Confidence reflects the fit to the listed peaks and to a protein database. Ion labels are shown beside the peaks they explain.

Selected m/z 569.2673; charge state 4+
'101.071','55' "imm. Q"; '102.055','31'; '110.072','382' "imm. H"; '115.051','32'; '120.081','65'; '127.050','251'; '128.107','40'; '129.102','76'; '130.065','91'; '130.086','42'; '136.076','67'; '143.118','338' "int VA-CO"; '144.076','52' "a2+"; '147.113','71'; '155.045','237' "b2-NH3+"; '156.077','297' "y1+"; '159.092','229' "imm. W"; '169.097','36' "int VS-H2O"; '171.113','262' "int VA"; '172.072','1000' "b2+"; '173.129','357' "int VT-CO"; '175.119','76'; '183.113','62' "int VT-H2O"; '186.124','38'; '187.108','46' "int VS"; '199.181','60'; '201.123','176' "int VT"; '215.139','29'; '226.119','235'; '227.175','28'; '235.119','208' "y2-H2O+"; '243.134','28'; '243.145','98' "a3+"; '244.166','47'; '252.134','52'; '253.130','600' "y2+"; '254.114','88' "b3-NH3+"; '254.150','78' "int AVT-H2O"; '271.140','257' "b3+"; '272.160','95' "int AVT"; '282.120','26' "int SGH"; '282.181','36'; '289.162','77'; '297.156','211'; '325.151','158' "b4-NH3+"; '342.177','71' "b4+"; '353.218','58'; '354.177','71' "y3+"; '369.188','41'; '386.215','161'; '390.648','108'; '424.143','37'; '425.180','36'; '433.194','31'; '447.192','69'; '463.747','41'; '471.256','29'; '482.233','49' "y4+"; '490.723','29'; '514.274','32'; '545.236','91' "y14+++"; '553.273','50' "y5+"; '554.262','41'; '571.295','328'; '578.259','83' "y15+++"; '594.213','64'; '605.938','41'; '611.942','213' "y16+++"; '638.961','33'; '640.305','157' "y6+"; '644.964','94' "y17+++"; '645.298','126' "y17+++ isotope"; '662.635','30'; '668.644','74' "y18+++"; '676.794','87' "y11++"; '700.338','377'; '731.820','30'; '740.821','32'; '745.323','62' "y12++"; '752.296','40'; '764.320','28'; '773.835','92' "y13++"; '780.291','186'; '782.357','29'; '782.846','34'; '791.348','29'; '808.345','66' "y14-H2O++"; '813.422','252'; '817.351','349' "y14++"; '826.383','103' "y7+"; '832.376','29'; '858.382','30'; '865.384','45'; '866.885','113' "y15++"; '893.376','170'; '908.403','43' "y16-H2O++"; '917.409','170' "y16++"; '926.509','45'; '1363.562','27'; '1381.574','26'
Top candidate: GNVAVTVSGHTC[Carbamidomethyl]QHWSAQTPH, very high, 99%
Chemical formula: C96H144N32O31S; Theoretical neutral mass: 2273.0396 Da; Error: +0.2 ppm; Intensity explained: 63%; Cleavages seen: 16 of 20; Organism: Homo sapiens; Neutral mass: 2273.040 Da; Order not shown by the fragments: G1-N2, T11-H14

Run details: Derived from Homo sapiens. The sample: material: blood plasma. Fragmentation mode: HCD.